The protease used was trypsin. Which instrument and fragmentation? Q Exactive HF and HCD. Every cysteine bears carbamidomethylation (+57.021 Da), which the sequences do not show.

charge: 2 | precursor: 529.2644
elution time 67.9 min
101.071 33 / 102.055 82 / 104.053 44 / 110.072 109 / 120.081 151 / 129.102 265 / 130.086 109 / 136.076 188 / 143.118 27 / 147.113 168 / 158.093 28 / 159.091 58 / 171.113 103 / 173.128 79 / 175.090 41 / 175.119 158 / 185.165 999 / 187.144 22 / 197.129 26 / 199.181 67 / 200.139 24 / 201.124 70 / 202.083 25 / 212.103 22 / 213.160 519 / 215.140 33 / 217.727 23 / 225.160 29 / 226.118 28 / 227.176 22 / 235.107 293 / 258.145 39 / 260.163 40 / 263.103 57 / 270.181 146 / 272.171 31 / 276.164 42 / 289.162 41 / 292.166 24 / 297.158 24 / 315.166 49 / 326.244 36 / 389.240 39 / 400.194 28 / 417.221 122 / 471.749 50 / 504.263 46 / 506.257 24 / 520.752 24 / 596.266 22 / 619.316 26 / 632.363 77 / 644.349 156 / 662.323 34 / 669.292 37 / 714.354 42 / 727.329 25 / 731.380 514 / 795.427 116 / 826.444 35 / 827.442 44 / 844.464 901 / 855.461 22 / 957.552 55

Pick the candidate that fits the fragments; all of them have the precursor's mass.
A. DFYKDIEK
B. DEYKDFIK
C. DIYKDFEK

Best fit: A
How many b and y ions does each candidate match? 8 for A, 2 for B and 2 for C.

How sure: confident
Explained peaks: imm E at 102.055, imm F at 120.081, y1-H2O at 129.102, y1-NH3 at 130.086, imm Y at 136.076, y1 at 147.113, a2 at 235.107, y2-H2O at 258.145, b2 at 263.103, y3 at 389.240, y7++ at 471.749, y4 at 504.263, precursor-NH3++ at 520.752, y5 at 632.363, b5 at 669.292, y6 at 795.427
Probable co-eluting peptide: VILSNIQNR [z=2] - y1 at 175.119, b2 at 213.160, y2 at 289.162, b3 at 326.244, y3 at 417.221, y5 at 644.349, y6 at 731.380, y7 at 844.464, y8 at 957.552